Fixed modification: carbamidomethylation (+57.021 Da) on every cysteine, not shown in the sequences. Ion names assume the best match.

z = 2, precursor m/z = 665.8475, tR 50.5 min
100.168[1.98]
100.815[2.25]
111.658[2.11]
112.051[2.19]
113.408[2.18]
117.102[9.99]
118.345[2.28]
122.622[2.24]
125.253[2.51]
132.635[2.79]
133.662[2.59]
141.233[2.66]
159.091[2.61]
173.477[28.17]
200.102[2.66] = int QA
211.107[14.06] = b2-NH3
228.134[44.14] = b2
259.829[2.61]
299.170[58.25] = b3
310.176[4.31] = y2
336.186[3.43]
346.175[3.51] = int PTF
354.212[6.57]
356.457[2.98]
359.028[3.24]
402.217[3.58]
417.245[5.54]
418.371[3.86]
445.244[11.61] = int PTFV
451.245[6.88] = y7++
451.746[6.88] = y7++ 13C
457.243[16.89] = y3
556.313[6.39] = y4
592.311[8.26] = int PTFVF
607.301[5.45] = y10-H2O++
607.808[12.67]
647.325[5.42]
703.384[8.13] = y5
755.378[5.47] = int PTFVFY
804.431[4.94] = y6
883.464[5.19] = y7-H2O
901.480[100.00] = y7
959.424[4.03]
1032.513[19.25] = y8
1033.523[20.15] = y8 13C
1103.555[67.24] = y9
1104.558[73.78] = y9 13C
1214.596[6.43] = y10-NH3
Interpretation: VQAMPTFVFYK
Est. probability: 99%
Error: +1.0 ppm | Explained intensity: 81% | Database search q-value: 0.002 | Protein's organism: Schizosaccharomyces japonicus | Cleavage: one end was not made by the enzyme | Order not fixed by the main ion series: V1-Q2, Y10-K11

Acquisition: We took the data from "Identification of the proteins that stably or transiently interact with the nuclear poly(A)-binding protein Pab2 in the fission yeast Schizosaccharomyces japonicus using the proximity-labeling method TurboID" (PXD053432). The analysed material came from Schizosaccharomyces japonicus. The sample: material: vegetative cells; genotype: Pab2-TurboID fusion; treatment: bait: Pab2-TurboID proximity labeling; extract: streptavidin enrichment of biotinylated proteins. The enzyme used for digestion was trypsin. The measurements used Orbitrap Fusion as the mass spectrometer and HCD for fragmentation.